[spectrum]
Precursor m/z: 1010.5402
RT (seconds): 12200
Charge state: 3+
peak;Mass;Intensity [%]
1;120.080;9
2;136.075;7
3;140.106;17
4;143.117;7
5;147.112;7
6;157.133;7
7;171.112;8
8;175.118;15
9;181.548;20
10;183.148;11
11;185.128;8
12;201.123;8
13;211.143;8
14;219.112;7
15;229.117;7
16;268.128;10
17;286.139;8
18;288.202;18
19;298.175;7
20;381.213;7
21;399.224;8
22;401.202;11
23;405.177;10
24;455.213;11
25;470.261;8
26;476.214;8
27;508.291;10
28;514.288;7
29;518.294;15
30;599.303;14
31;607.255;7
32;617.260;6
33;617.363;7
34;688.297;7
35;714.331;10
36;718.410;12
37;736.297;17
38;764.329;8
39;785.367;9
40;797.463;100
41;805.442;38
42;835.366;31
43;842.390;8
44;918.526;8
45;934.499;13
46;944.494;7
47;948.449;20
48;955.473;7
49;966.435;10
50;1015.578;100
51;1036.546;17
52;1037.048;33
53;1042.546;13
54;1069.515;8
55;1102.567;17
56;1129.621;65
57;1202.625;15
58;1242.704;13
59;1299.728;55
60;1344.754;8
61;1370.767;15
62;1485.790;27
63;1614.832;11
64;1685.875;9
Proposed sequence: unassigned
Observed mass: 3028.599 Da

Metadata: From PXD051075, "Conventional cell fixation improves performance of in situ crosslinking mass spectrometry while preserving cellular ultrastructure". Species in the dataset: Escherichia coli and Homo sapiens. The enzyme used for digestion was trypsin. Instrument: Orbitrap Eclipse, HCD.